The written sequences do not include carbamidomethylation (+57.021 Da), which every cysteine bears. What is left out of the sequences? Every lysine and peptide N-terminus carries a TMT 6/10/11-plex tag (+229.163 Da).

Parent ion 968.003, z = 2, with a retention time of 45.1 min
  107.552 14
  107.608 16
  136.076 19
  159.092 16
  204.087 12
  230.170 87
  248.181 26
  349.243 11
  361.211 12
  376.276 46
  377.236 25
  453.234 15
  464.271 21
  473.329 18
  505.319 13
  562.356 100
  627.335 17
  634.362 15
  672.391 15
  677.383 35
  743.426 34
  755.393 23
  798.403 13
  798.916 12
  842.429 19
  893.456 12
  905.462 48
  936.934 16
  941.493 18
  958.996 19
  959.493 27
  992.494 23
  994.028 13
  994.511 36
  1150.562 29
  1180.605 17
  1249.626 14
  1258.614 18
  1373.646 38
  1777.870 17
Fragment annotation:
376.276,y1+ +K
562.356,y2+ +W
677.383,y3+ +D
893.456,y5+ +TD
994.511,y6+ +T
1180.605,y8+ +SV
377.236,b1+ +F
464.271,b2+ +S
627.335,b3+ +Y
755.393,b4+ +Q
842.429,b5+ +S
941.493,b6+ +V
1258.614,b9+ +TTD
1373.646,b10+ +D
349.243,a1+
958.996,parent-H2O++
959.493,parent-NH3++
136.076,immonium Y
159.092,immonium W
230.170,whole tag
Candidate: FSYQSVTTDDWK
Posterior probability: 99%
Backbone bonds with an ion: 10 of 11
Protein: Leukotriene A-4 hydrolase (Lta4h, P30349)
Residues: 415-426
Taxon: Rattus norvegicus
Residues the ladder does not order: T8-D9

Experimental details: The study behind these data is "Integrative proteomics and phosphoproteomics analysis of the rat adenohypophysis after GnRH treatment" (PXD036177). The sample derives from Rattus norvegicus. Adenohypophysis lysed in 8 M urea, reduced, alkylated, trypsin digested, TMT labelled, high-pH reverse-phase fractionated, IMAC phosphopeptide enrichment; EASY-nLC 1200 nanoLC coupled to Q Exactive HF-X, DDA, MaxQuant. Conditions of this sample: material: adenohypophysis; multiplexed conditions: negative control and GnRH (gonadorelin) treated. Digestion protease: trypsin. Fragmentation mode: HCD.